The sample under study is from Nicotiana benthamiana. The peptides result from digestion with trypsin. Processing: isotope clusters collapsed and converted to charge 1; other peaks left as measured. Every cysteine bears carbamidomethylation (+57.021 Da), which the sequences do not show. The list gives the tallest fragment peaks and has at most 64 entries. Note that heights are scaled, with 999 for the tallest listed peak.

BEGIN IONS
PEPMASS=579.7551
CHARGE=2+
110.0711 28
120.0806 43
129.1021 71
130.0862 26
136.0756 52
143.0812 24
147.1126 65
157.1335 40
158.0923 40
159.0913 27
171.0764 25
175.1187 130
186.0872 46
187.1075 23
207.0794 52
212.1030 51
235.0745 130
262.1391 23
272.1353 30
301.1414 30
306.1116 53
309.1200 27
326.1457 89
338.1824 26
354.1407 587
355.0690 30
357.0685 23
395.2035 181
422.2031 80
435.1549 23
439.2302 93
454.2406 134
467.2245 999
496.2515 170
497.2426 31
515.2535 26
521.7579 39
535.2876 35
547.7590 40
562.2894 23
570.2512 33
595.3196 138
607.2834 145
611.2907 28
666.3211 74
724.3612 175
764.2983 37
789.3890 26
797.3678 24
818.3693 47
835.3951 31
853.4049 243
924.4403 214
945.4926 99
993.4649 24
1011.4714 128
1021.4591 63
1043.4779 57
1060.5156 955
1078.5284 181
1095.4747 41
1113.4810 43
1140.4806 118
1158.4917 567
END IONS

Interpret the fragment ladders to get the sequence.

For precursor m/z 579.7551 and charge 2+: neutral mass 1157.496 Da.

The y series goes from the C-terminus, and its starting value is water plus a proton (19.018):
y1 175.1187: +156.1009 = R
y2 338.1824: +163.0637 = Y
y4 496.2515: +158.0691 = a gap, perhaps A + S, or G + T
y5 595.3196: +99.0681 = V
y6 724.3612: +129.0416 = E
y7 853.4049: +129.0437 = E
y8 924.4403: +71.0354 = A
y9 1011.4714: +87.0311 = S
MH+ minus the last y ion: 147.03 = M(+15.99)

b series read N-terminus first; origin at a proton (1.007):
b2 235.0745: +234.0672 = a gap, perhaps M(+15.99) + S
b3 306.1116: +71.0371 = A
b4 435.1549: +129.0433 = E

The steps fix M[Oxidation]SAEEV<gap 158.0691>YR, where a mass stands for residues that they leave open.

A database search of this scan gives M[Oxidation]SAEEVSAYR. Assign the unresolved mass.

SA weighs 158.069, for the gap of 158.0691.
Whole peptide: calculated 1157.502 Da, measured 1157.496.

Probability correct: 90%
Peak annotations:
175.1187	y1
338.1824	y2
496.2515	y4
595.3196	y5
724.3612	y6
853.4049	y7
924.4403	y8
1011.4714	y9
235.0745	b2
306.1116	b3
435.1549	b4
158.0923	y1-17
835.3951	y7-18
993.4649	y9-18
171.0764	b2-64
207.0794	a2
547.7590	precursor-64^2
136.0756	immonium Y